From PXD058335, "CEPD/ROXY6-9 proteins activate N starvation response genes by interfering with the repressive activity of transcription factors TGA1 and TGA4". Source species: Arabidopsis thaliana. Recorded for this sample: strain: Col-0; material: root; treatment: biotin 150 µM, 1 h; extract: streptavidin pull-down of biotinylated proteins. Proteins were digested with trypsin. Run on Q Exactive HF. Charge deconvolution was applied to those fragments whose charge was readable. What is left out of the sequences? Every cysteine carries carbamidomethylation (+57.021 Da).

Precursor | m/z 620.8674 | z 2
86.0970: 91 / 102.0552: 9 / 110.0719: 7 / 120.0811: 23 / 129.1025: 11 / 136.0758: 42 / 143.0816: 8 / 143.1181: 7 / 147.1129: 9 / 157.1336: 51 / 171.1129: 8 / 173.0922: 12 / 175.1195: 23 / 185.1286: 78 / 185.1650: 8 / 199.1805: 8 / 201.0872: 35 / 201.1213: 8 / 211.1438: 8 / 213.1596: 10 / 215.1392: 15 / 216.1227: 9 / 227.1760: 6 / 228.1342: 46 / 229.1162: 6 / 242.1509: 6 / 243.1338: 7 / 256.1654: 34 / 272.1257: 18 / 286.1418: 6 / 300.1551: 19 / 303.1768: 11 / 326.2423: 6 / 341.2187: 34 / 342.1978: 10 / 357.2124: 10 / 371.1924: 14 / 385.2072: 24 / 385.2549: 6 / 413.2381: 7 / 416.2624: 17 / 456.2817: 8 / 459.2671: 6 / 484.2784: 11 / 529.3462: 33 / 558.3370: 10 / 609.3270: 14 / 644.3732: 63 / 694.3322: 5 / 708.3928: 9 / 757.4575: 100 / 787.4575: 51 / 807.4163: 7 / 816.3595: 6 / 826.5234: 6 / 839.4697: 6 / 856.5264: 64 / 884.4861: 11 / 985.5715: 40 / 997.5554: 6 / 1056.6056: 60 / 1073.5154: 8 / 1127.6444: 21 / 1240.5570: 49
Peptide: LAAEVLDIIQR, probability 99%
Monoisotopic mass: 1239.7187 Da
Error: +1.3 ppm
Backbone bonds with an ion: 10 of 10
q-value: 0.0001
Measured neutral mass: 1239.720 Da
Assignments:
- L/I immonium, 86.10
- E immonium, 102.06
- int(AA), 143.08
- a2, 157.13
- int(AE-CO), 173.09
- y1, 175.12
- b2, 185.13
- int(VL-CO), 185.17
- int(II-CO), 199.18
- int(AE), 201.09
- int(VL), 213.16
- int(II), 227.18
- int(EV), 229.12
- int(IQ), 242.15
- b3, 256.17
- int(AAE), 272.13
- int(AEV), 300.16
- y2, 303.18
- a4, 357.21
- int(AAEV), 371.19
- b4, 385.21
- int(AEVL), 413.24
- y3, 416.26
- a5, 456.28
- b5, 484.28
- y4, 529.35
- y5, 644.37
- y6, 757.46
- y7, 856.53
- y8, 985.57
- y9, 1056.61
- y10, 1127.64